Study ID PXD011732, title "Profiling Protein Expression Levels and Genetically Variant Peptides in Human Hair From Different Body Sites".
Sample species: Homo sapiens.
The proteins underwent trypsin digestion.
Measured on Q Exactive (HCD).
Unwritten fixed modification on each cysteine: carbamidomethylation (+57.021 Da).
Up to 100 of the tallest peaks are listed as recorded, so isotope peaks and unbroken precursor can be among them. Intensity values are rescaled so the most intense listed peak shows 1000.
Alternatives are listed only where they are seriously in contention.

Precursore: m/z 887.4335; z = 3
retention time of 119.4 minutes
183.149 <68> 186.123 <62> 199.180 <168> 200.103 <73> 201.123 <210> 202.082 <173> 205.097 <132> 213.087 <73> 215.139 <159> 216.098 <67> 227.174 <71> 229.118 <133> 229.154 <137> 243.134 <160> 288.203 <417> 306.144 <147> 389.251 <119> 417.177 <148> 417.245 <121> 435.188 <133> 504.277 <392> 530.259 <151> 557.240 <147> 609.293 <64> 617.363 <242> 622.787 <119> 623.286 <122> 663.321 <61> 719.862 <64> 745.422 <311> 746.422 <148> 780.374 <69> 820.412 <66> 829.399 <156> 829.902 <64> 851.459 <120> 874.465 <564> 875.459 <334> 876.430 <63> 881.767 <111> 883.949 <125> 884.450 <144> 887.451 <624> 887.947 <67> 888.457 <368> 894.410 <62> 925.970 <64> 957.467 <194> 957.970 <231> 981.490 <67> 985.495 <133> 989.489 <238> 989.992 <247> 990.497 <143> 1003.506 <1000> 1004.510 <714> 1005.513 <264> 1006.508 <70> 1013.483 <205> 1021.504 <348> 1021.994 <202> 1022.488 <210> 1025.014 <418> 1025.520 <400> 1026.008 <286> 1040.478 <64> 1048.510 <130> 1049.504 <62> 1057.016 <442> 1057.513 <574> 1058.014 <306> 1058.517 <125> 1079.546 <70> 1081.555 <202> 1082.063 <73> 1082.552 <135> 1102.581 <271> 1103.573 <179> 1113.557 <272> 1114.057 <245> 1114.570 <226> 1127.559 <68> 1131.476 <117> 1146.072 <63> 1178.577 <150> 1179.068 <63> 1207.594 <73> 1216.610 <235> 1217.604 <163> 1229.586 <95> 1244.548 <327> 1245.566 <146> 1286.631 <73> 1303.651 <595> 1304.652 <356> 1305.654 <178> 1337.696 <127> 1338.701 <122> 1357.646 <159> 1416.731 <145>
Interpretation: none found